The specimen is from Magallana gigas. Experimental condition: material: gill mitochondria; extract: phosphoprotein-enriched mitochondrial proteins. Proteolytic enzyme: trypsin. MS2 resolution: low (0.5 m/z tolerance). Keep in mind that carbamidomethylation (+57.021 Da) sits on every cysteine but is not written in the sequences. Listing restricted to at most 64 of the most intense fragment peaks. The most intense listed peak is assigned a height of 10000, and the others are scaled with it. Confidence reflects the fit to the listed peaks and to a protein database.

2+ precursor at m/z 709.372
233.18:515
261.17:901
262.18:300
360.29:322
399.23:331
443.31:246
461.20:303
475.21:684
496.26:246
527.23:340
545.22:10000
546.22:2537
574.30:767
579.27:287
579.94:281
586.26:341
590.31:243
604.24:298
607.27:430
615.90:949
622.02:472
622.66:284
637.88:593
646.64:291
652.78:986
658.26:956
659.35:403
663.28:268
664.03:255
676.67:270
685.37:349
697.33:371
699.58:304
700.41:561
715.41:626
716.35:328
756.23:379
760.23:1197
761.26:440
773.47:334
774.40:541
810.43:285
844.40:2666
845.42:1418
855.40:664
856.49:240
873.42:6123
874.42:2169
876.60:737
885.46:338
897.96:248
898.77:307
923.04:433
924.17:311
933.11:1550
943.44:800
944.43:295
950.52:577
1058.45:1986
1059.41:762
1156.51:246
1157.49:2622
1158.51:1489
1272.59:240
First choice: IFVDVEGLPWDK (almost certain)
Elemental formula: C68H100N14O19 | Matched intensity: 77% | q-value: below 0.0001 | Measured neutral mass: 1416.729 Da | Order not shown by the fragments: P9-W10, D11-K12
Marked peaks:
y4: 545.22
b8: 873.42
y7: 844.40
y10: 1157.49
y4 M+1: 546.22
b8 M+1: 874.42
y9: 1058.45
y10 M+1: 1158.51
y7 M+1: 845.42
b7: 760.23
y11++: 652.78
y5: 658.26
b2: 261.17
y8: 943.44
b5: 574.30
y9 M+1: 1059.41
b4: 475.21
b8-H2O: 855.40
y6: 715.41
parent-H2O++: 700.41
a2: 233.18
b7 M+1: 761.26
y5 M+1: 659.35
y6-H2O: 697.33
b6-H2O: 685.37
y4-H2O: 527.23
y6 M+1: 716.35
b3: 360.29
y8 M+1: 944.43
y10++: 579.27
b10: 1156.51
b8-H2O M+1: 856.49